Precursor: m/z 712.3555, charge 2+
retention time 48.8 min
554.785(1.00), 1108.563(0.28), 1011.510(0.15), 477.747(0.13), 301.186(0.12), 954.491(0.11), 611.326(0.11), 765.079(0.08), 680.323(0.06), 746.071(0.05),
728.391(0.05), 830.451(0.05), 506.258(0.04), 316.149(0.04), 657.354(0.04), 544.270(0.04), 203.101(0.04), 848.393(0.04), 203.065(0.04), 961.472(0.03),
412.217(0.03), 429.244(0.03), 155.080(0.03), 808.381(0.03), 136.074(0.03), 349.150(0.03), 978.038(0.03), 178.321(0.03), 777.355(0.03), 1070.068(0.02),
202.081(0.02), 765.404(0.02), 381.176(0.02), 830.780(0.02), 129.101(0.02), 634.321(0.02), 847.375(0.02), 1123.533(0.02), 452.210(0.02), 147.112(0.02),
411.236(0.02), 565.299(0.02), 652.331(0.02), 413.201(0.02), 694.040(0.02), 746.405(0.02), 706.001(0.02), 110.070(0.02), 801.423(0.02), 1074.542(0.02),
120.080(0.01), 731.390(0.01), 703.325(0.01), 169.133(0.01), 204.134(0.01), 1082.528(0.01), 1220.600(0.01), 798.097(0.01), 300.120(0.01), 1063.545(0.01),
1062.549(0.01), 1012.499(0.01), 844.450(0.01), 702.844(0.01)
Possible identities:
1. SDLPGPEALDQPGK: secure
Chemical formula: C61H98N16O23; Precursor mass error: -1.8 ppm; Share of listed intensity explained: 72%; Backbone bonds with an ion: 11 of 13; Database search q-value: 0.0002
Matched peaks:
mz,ion
129.10,y1-H2O
147.11,y1
155.08,PG internal
203.07,b2
204.13,y2
301.19,y3
316.15,b3
381.18,PGPE internal
411.24,y4-H2O
412.22,y4-NH3
413.20,b4
429.24,y4
452.21,b5-H2O
477.75,y9++
506.26,y10++
544.27,y5
554.79,y11++
565.30,PGPEAL internal
611.33,y12++
657.35,y6
728.39,y7
954.49,y9
1011.51,y10
1108.56,y11
1123.53,b11

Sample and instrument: The study's record names Yarrowia lipolytica and Rhodotorula toruloides. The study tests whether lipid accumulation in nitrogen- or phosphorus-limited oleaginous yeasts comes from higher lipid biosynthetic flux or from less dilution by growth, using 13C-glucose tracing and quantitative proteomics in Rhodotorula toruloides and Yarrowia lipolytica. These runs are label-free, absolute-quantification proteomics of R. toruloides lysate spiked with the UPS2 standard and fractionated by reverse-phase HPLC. Conditions of this sample: strain: IFO0880; material: cells; method: label-free data-dependent acquisition, Orbitrap Fusion Lumos. The enzyme used for digestion was trypsin. The technique used to fragment the peptides was HCD.